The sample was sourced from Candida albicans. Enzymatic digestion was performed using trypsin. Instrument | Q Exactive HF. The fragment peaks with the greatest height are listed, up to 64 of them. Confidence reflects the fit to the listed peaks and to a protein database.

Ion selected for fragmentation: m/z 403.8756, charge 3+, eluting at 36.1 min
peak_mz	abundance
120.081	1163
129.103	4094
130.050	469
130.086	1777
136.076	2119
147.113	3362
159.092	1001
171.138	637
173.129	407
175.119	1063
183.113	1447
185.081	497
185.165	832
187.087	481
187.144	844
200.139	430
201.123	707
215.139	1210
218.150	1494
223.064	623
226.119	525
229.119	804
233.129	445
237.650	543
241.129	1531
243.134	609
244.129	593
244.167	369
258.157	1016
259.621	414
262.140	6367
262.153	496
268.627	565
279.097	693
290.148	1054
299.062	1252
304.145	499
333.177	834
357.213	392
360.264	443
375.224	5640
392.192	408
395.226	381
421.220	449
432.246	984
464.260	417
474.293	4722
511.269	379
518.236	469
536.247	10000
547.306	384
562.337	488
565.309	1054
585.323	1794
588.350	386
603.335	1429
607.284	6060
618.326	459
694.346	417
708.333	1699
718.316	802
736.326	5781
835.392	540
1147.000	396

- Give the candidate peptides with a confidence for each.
  1. TRYDAEVLDK, confident

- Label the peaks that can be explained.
  y1 +K 147.113; y2 +D 262.140; y3 +L 375.224; y4 +V 474.293; y4++ 237.650; y5 +E 603.335; b2 +TR 258.157; b3 +Y 421.220; b4 +D 536.247; b4++ 268.627; b5 +A 607.284; b5++ 304.145; b6 +E 736.326; b7 +V 835.392; y1-H2O 129.103; y1-NH3 130.086; y2-H2O 244.129; y3-H2O 357.213; y5-H2O 585.323; b2-NH3 241.129; b4-H2O 518.236; b4-H2O++ 259.621; b6-H2O 718.316; a6 708.333; internal-EV-CO 201.123; internal-EV 229.119; internal-YD 279.097; immonium Y 136.076

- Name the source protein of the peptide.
  Large ribosomal subunit protein uL5 (RPL11, A0A1D8PHW1), residues 165 to 174.

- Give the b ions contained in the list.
  b2, b3, b4, b5, b6 and b7.

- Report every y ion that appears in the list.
  y1, y2, y3, y4 and y5.

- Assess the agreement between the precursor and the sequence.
  Calculated m/z: 403.8752; error: +1.0 ppm.